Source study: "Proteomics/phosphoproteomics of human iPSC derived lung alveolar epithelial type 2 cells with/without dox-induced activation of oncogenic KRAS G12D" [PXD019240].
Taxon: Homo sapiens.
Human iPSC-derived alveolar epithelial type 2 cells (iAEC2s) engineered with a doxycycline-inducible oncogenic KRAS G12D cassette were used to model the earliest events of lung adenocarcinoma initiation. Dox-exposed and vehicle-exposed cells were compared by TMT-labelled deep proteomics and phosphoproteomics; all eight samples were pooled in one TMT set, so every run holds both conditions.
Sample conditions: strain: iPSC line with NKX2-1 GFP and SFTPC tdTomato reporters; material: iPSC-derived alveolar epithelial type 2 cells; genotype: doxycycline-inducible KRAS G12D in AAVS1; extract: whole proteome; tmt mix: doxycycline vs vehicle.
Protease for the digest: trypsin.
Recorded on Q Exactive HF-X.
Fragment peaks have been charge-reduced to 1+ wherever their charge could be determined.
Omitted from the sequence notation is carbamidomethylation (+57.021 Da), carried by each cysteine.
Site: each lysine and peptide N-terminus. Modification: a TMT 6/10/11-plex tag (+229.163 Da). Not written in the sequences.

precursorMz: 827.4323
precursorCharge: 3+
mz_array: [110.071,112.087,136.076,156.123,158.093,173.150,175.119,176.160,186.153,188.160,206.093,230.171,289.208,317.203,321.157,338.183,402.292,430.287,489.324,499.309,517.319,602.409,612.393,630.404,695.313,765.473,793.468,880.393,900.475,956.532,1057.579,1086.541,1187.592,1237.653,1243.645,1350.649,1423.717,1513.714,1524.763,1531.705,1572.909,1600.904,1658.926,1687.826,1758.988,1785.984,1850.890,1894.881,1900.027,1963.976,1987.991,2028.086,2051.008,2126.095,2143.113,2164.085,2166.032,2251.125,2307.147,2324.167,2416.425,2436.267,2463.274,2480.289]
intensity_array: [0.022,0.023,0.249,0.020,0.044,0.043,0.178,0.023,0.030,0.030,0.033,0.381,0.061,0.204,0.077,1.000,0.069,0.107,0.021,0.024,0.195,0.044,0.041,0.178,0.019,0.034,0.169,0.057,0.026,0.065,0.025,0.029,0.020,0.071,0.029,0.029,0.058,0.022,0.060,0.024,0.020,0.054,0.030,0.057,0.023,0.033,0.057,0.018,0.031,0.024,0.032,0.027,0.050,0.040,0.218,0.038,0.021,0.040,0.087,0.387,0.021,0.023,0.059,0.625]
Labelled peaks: 175.119: y1 | 338.183: y2 | 695.313: y5 | 880.393: y7 | 1237.653: y8 | 1423.717: y10 | 1524.763: y11 | 1687.826: y12 | 1850.890: y13 | 1963.976: y14 | 2051.008: y15 | 2164.085: y16 | 317.203: b1 | 430.287: b2 | 517.319: b3 | 630.404: b4 | 793.468: b5 | 956.532: b6 | 1057.579: b7 | 1243.645: b9 | 1600.904: b10 | 1785.984: b12 | 1900.027: b13 | 2028.086: b14 | 2143.113: b15 | 158.093: y1-NH3 | 321.157: y2-NH3 | 499.309: b3-H2O | 612.393: b4-H2O | 2126.095: b15-NH3 | 289.208: a1 | 402.292: a2 | 489.324: a3 | 602.409: a4 | 765.473: a5 | 1572.909: a10 | 2480.289: p | 112.087: imm(R-NH3) | 136.076: imm(Y) | 230.171: tag ion
ID: SISLYYTGEKGQNQDYR
Match confidence: very high, 99%
Share of listed intensity explained: 81%; Bond coverage: 14 of 16; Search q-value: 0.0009; From protein: Nucleolin (NCL, P19338); Location: 458-474; Species: Homo sapiens; Neutral mass: 2479.275 Da; Order not fixed by the main ion series: G8-E9, G11-Q12